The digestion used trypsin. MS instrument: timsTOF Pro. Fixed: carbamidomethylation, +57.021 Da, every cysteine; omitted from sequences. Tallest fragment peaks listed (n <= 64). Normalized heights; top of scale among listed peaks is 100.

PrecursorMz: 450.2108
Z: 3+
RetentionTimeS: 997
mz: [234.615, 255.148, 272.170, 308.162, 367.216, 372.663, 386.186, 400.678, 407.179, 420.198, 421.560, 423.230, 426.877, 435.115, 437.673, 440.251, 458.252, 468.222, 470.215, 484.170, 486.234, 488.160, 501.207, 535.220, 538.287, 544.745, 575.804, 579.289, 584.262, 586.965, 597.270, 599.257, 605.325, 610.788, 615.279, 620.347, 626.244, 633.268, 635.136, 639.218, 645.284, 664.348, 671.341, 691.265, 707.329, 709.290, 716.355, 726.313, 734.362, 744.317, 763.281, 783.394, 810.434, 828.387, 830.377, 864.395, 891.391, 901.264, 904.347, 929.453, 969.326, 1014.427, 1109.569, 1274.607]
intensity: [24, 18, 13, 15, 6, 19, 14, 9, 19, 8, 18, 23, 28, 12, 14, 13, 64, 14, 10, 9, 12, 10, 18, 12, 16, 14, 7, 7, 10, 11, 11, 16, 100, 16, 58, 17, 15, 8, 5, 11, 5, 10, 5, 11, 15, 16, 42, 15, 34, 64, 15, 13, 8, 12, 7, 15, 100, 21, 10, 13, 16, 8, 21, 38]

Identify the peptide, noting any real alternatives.
* KNQDEEFWPR (0.90)

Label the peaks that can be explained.
b7 (891.391), y4 (605.325), b6 (744.317), y3 (458.252), b5 (615.279), y5-H2O (716.355), y5 (734.362), b4-H2O^2+ (234.615), b6^2+ (372.663), y2-NH3 (255.148), b6-H2O (726.313), y8-H2O^2+ (544.745), b4-H2O (468.222), y2 (272.170), b4 (486.234), b5-H2O (597.270)

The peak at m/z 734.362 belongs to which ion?
What appears at m/z 734.362 is y5, namely the last 5 residues (EFWPR), charge 1+.

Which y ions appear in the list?
y2, y3, y4 and y5.

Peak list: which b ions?
b4, b5, b6 and b7.

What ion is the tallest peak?
mz=891.391; ion=b7; description=the first 7 residues (KNQDEEF), charge 1+